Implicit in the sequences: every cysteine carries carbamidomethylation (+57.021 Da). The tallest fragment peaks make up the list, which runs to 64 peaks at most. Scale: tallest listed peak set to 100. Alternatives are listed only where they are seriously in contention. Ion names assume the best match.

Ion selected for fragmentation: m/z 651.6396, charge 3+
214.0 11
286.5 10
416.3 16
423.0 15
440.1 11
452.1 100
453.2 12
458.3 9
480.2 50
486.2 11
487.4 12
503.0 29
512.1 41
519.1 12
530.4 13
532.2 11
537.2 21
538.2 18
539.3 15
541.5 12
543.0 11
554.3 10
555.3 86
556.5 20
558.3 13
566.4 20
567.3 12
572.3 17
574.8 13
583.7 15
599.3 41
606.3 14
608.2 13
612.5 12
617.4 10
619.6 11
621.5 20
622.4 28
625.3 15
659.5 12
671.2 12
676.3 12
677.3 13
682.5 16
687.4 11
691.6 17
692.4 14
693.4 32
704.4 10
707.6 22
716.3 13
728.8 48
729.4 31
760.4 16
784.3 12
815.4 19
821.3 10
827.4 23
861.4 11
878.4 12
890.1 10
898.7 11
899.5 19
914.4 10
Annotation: b12++ = 555.3; b5+ = 480.2; b11++ = 512.1; b7+ = 693.4; b6+ = 537.2; b15++ = 691.6; y5+ = 572.3; b13++ = 583.7; b13-H2O++ or b18+++ = 574.8; b9+ = 878.4; y6+ = 659.5; b7-NH3+ = 676.3; b18++ or b9-NH3+ = 861.4; b19++ = 890.1; b8+ = 821.3; y5-H2O+ = 554.3
Interpretation: [Gln->pyro-Glu]-QSSGHGRQGSGSGQSPSRGR
Confidence in the match: almost certain, 99%
Mods: cyclisation to pyroglutamate on the N-terminus; Elemental formula: C74H121N33O30; Matched intensity: 30%; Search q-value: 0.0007; Protein match: Hornerin (HRNR, Q86YZ3); Precursor neutral mass: 1951.897 Da

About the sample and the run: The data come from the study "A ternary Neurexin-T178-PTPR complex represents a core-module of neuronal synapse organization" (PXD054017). Species listed for the study: Mus musculus and Rattus norvegicus. Digestion was done with trypsin. Expect fragment mass errors of up to 0.5 m/z.